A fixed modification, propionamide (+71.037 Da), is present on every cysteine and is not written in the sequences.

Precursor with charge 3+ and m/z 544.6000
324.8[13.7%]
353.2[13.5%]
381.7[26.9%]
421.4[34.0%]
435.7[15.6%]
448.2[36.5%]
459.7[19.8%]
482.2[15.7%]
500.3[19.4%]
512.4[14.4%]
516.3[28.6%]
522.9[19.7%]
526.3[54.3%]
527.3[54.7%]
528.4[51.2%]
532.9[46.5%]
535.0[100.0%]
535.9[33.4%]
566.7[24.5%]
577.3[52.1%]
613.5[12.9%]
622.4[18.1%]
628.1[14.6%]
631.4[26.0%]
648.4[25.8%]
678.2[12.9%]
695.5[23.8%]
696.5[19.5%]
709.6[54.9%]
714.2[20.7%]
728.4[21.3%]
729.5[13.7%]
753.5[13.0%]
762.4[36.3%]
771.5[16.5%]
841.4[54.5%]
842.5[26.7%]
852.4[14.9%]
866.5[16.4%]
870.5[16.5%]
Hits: {"ELGAETIGVNAEDASR": "very high"}
Chemical formula: C66H110N20O28
Calculated monoisotopic mass: 1630.7798 Da
Bonds covered: 9 of 15
Measured neutral mass: 1630.778 Da
Residues whose order the peaks leave open: E1-L2, G3-E5, D13-R16
Fragment matches:
324.8[13.7%] "y6++"
353.2[13.5%] "unassigned"
381.7[26.9%] "unassigned"
421.4[34.0%] "unassigned"
435.7[15.6%] "unassigned"
448.2[36.5%] "y4"
459.7[19.8%] "y9++"
482.2[15.7%] "b5-H2O"
500.3[19.4%] "b5"
512.4[14.4%] "unassigned"
516.3[28.6%] "y10++"
522.9[19.7%] "unassigned"
526.3[54.3%] "unassigned"
527.3[54.7%] "unassigned"
528.4[51.2%] "unassigned"
532.9[46.5%] "unassigned"
535.0[100.0%] "unassigned"
535.9[33.4%] "unassigned"
566.7[24.5%] "unassigned"
577.3[52.1%] "y5"
613.5[12.9%] "unassigned"
622.4[18.1%] "unassigned"
628.1[14.6%] "unassigned"
631.4[26.0%] "y12++ or y6-NH3"
648.4[25.8%] "y6"
678.2[12.9%] "unassigned"
695.5[23.8%] "y14++"
696.5[19.5%] "unassigned"
709.6[54.9%] "unassigned"
714.2[20.7%] "unassigned"
728.4[21.3%] "unassigned"
729.5[13.7%] "unassigned"
753.5[13.0%] "unassigned"
762.4[36.3%] "y7"
771.5[16.5%] "b8"
841.4[54.5%] "unassigned"
842.5[26.7%] "unassigned"
852.4[14.9%] "unassigned"
866.5[16.4%] "unassigned"
870.5[16.5%] "b9"

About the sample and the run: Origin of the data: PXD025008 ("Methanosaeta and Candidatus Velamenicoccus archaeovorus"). The enzyme used for digestion was trypsin. Measured on LTQ Orbitrap Velos (CID). Low-resolution MS/MS; allow 0.5 m/z on fragment masses.